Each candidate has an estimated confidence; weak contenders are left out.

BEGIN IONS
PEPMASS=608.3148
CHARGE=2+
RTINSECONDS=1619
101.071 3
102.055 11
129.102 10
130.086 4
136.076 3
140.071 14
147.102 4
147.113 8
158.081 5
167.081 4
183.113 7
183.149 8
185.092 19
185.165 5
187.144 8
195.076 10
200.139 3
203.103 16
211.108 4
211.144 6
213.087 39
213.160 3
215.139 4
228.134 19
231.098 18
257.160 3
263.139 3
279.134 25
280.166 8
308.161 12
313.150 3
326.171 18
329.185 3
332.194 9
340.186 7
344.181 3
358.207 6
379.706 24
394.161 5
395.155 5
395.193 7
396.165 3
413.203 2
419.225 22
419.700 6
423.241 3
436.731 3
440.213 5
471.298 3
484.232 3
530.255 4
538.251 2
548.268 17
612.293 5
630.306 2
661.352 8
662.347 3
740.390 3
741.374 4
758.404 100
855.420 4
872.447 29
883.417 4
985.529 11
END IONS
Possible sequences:
1) ETLNPLESGQK, probability 99%
Modifications: none | Theoretical neutral mass: 1214.6143 Da | Precursor mass error: +0.6 ppm | Share of listed intensity explained: 70% | Cleavages seen: 8 of 10 | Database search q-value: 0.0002
Fragment ions: 758.404 (y7), 213.087 (b2-H2O), 872.447 (y8), 379.706 (y7 2+), 419.225 (y4), 228.134 (internal LN), 231.098 (b2), 326.171 (b3-H2O), 548.268 (y5), 203.103 (a2), 985.529 (y9), 102.055 (a1), 129.102 (y1-H2O), 332.194 (y3), 183.149 (internal PL-CO), 661.352 (y6), 147.113 (y1), 187.144 (internal TL-CO), 340.186 (internal PLE), 211.144 (internal PL), 440.213 (b4-H2O), 130.086 (y1-NH3), 741.374 (y7-NH3), 215.139 (internal TL), 855.420 (y8-NH3), 530.255 (y5-H2O), 740.390 (y7-H2O), 257.160 (y2-H2O), 101.071 (imm. Q), 200.139 (internal LN-CO), 436.731 (y8 2+), 344.181 (b3), 538.251 (b5-NH3)

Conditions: Cleavage enzyme: trypsin. The peptide ions were fragmented by HCD; the mass spectrometer was Q Exactive HF.